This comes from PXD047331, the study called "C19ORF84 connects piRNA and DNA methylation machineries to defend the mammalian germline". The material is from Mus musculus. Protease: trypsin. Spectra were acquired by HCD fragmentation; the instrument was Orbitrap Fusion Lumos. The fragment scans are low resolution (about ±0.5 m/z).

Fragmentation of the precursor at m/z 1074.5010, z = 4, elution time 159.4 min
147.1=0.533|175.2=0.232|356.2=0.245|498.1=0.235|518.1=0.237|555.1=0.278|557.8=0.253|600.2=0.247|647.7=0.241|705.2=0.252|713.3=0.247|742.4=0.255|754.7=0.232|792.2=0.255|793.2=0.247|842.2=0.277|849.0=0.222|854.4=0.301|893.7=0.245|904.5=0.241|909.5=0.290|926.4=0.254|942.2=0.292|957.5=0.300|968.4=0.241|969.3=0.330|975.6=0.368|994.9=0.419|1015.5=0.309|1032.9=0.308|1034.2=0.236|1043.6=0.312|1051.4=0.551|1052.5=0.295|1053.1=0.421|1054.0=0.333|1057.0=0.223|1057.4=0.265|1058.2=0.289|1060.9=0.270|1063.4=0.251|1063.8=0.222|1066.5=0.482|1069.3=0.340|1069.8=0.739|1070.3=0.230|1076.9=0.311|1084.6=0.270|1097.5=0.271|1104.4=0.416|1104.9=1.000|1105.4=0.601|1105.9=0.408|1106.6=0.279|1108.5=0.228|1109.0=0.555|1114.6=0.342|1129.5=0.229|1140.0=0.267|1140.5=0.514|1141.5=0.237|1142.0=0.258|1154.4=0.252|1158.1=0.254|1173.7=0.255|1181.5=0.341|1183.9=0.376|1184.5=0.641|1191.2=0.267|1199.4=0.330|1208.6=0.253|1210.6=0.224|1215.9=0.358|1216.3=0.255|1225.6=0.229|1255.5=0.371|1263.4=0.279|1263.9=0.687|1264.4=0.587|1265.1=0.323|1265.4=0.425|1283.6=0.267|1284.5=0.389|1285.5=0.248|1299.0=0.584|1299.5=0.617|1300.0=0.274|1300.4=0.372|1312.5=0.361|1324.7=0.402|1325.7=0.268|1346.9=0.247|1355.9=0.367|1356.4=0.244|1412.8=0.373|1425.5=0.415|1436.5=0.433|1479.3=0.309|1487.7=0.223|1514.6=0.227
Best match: SVNEHTEEGESLLC[+57.0215]LAC[+57.0215]SAGYYELAQVLLAM[+15.9949]HANVEDR
ID confidence: 0.90
Monoisotopic mass: 4293.9617 Da | Precursor error: +3.1 ppm | Neutral mass: 4293.975 Da
Ion assignments: 175.2 -> y1; 518.1 -> y4; 1284.5 -> y11; 1104.4 -> y19^2+; 1140.5 -> y20^2+; 1183.9 -> y21^2+; 1263.9 -> y22^2+; 1299.5 -> y23^2+; 1355.9 -> y24^2+; 957.5 -> y25^3+; 1032.9 -> y27^3+; 926.4 -> b8; 1199.4 -> b11; 600.2 -> b11^2+; 1312.5 -> b12; 1425.5 -> b13; 713.3 -> b13^2+; 1346.9 -> y24-H2O^2+; 1154.4 -> b21^2+ or y10-NH3; 1285.5 -> y11 isotope